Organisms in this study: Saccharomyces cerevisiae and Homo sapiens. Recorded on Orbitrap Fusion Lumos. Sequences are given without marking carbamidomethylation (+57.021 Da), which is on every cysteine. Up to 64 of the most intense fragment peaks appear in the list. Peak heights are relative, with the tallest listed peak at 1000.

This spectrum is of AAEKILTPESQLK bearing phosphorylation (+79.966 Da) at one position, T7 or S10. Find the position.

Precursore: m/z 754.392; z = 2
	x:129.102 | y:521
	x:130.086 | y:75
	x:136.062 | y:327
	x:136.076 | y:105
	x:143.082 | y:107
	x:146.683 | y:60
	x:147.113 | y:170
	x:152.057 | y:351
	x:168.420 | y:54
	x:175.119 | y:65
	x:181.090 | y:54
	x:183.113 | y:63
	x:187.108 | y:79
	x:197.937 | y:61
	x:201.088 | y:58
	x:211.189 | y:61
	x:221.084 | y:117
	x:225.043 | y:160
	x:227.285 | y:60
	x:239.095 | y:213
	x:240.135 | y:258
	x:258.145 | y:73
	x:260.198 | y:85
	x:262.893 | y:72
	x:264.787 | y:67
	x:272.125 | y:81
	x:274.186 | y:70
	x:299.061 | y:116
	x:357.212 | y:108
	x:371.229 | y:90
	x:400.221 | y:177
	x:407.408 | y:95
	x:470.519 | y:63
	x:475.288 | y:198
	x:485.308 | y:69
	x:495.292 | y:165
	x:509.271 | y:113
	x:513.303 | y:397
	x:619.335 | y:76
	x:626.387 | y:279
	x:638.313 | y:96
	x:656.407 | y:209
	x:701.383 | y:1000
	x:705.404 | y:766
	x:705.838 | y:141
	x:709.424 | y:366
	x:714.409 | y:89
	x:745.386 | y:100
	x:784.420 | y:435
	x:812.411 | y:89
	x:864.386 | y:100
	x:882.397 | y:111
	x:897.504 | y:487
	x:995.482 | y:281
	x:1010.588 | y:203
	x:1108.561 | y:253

Evidence: y4 at 475.288 and y6 at 701.383. Fits T7. Does not fit S10. The peptide is AAEKILT(+79.97)PESQLK; the site is T7.

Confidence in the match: very strong
Explained peaks: 129.102 is y1-H2O, 130.086 is y1-NH3, 143.082 is b2, 147.113 is y1, 201.088 is internal-AE, 240.135 is internal-EK-H2O, 258.145 is internal-EK, 260.198 is y2, 272.125 is b3, 371.229 is y3-NH3, 400.221 is b4, 475.288 is y4, 485.308 is a5, 495.292 is b5-H2O, 513.303 is b5, 626.387 is b6, 701.383 is y6, 705.404 is prec-H3PO4++, 709.424 is b7-H3PO4, 745.386 is prec-H2O++, 784.420 is y7-H3PO4, 864.386 is y7-H2O, 882.397 is y7, 897.504 is y8-H3PO4, 995.482 is y8, 1010.588 is y9-H3PO4, 1108.561 is y9